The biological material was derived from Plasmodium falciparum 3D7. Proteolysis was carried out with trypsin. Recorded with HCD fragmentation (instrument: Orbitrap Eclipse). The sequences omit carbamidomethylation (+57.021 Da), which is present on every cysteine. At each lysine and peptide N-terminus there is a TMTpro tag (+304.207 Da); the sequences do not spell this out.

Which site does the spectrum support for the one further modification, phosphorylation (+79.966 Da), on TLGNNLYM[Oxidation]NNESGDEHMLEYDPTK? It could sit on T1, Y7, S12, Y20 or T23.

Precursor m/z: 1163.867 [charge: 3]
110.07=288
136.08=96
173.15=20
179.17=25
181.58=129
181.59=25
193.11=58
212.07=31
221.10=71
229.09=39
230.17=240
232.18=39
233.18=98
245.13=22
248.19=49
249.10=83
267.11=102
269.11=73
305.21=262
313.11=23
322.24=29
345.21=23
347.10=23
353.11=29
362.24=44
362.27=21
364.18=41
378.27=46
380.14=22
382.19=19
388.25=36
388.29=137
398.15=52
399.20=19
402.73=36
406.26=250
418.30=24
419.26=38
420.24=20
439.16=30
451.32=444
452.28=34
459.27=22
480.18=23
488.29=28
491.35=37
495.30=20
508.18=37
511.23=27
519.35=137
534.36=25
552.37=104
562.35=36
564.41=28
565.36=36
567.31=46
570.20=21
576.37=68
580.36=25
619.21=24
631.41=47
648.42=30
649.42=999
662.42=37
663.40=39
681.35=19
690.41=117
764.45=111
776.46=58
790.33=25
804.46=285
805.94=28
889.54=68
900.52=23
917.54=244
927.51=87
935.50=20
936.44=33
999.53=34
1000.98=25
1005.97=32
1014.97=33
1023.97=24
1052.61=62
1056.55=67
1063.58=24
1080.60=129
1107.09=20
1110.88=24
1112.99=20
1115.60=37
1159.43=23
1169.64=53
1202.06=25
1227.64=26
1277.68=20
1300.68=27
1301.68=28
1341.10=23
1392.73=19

Ion evidence (b7 at 1080.60 and b8 at 1227.64) fits S12, not Y7. Judged by y5 at 927.51, y6 at 1056.55 and y7 at 1169.64, the fit is to S12 and not to Y20. b1 at 406.26, b5 at 804.46 and b6 at 917.54 can be explained by S12 but not by T1. Position of the modification: S12. Written out: TLGNNLYM[Oxidation]NNES[Phospho]GDEHMLEYDPTK.

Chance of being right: 0.98
Peak identities: 451.32: y1 +K, 552.37: y2 +T, 649.42: y3 +P, 764.45: y4 +D, 927.51: y5 +Y, 1056.55: y6 +E, 1169.64: y7 +L, 1300.68: y8 +M, 406.26: b1 +T, 519.35: b2 +L, 576.37: b3 +G, 690.41: b4 +N, 804.46: b5 +N, 917.54: b6 +L, 1080.60: b7 +Y, 1227.64: b8 +M[Oxidation], 534.36: y2-H2O, 631.41: y3-H2O, 900.52: b6-NH3, 1063.58: b7-NH3, 1277.68: b9-CH4SO, 378.27: a1, 491.35: a2, 662.42: a4, 776.46: a5, 889.54: a6, 1052.61: a7, 229.09: int(NN), 245.13: int(ML), 249.10: int(EH-H2O), 267.11: int(EH), 269.11: int(HM), 380.14: int(EHM-H2O), 382.19: int(HML), 398.15: int(EHM), 399.20: int(LGNN), 439.16: int(GDEH), 511.23: int(EHML), 110.07: imm(H), 136.08: imm(Y), 305.21: tag ion, 1301.68: y8 isotope